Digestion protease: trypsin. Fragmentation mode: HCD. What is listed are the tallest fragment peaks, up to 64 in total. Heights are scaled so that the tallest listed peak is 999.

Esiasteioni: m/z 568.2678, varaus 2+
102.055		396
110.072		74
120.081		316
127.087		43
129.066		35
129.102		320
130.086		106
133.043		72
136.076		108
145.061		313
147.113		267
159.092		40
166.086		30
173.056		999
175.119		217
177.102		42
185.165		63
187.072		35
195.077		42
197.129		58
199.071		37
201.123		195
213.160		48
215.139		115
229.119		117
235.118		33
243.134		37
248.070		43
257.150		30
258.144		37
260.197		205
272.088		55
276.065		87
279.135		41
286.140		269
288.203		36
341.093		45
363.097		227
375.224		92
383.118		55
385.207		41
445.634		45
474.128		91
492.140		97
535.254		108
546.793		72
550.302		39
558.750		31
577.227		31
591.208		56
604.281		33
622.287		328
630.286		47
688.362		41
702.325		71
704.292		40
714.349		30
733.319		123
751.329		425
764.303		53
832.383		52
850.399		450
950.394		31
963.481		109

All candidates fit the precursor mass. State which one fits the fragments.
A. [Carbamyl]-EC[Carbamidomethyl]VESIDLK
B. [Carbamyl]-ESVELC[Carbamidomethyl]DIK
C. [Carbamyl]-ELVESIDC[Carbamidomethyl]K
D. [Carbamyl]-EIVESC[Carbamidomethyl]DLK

Answer: D
b and y ions matched to peaks: 5 for A, 6 for B, 9 for C and 11 for D.

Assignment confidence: almost certain
Identified fragments:
imm. E: 102.06
y1-H2O: 129.10
y1-NH3: 130.09
imm. C(cam): 133.04
a1: 145.06
y1: 147.11
b1: 173.06
internal IV-CO: 185.17
internal VE-CO: 201.12
internal IV: 213.16
internal VE: 229.12
internal SC[Carbamidomethyl]: 248.07
a2: 258.14
y2: 260.20
internal C[Carbamidomethyl]D: 276.07
b2: 286.14
internal SC[Carbamidomethyl]D: 363.10
y3: 375.22
b3: 385.21
internal ESC[Carbamidomethyl]D: 492.14
y4: 535.25
y5-H2O: 604.28
y5: 622.29
y6-H2O: 733.32
y6: 751.33
y7-H2O: 832.38
y7: 850.40
y8: 963.48